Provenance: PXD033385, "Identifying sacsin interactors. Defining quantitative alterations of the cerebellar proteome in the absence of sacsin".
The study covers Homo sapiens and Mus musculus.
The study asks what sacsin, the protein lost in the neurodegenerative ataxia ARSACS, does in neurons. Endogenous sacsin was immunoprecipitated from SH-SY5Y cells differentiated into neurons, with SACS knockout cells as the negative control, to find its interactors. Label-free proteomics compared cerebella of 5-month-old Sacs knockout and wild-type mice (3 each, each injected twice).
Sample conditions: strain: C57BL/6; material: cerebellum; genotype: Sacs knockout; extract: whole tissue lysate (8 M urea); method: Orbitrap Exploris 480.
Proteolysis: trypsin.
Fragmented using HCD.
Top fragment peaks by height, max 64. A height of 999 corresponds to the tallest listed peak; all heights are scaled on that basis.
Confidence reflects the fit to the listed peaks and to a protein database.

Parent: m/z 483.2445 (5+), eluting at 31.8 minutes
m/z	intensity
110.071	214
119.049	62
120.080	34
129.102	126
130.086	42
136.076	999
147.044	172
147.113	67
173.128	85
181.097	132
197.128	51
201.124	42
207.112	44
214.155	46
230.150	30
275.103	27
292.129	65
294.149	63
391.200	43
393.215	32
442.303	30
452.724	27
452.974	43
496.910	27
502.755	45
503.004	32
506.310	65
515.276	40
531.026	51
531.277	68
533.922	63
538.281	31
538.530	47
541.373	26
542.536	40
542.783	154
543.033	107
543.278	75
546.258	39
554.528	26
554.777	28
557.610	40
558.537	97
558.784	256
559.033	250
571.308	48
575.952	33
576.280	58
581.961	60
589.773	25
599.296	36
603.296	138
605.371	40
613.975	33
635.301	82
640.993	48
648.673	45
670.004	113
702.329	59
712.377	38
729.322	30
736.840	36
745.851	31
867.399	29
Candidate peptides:
- YQLSIHEREDSPQSHVLVM[Oxidation]K: 0.99
Modifications: oxidation on M19; Matched intensity: 42%; Bonds covered: 10 of 19; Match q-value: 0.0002; Precursor neutral mass: 2411.186 Da; Order taken from the database: Y1-Q2, E7-D10, S11-H15, V16-L17
Labelled peaks: 110.071 -> Imm-H, 129.102 -> y1-18, 130.086 -> y1-17, 136.076 -> Imm-Y, 147.113 -> y1, 230.150 -> y2-64, 275.103 -> b2-17, 292.129 -> b2, 294.149 -> y2, 393.215 -> y3, 442.303 -> y4-64, 541.373 -> y5-64, 557.610 -> y14^3, 571.308 -> y10^2, 603.296 -> y15^3, 605.371 -> y5, 640.993 -> y16^3, 670.004 -> y17^3